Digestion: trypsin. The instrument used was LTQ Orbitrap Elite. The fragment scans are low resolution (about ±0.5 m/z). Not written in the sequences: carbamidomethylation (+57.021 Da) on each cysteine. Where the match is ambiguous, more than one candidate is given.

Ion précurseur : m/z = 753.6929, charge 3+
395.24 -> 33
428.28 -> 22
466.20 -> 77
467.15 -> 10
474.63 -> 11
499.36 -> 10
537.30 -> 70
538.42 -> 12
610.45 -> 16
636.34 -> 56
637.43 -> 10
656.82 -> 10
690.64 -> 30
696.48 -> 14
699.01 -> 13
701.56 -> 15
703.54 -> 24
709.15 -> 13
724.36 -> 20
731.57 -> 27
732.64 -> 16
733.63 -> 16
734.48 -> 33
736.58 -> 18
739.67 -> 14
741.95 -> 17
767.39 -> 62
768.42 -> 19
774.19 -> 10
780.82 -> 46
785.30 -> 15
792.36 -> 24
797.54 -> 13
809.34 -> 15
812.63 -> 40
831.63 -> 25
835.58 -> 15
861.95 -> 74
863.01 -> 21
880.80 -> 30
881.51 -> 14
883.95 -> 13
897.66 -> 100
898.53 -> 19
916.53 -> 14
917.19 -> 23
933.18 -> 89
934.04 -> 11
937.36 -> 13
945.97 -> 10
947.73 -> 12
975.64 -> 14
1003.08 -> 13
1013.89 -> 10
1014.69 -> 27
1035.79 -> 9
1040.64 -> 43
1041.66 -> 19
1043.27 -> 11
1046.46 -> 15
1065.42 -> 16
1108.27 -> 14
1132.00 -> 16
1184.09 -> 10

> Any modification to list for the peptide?
None to report.

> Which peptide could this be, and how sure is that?
KAEVPMDDLGYCIMVAAYGR, secure

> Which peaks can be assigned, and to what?
- y3, 395.24
- b4, 428.28
- y4, 466.20
- y4 iso1, 467.15
- y5, 537.30
- y5 iso1, 538.42
- b11^2, 610.45
- y6, 636.34
- y6 iso1, 637.43
- b12^2, 690.64
- y7, 767.39
- y7 iso1, 768.42
- b14^2, 812.63
- b15^2, 861.95
- b16^2, 897.66
- y16^2, 916.53
- b17^2, 933.18
- b18^2, 1014.69
- y9, 1040.64
- y9 iso1, 1041.66
- b19^2, 1043.27

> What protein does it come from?
Kinetoplast polyadenylation/uridylation factor 1 (10C8.390, Q587F7), residues 809 to 828.

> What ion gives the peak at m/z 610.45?
m/z 610.45, ion b11^2, the first 11 residues (KAEVPMDDLGY), charge 2+.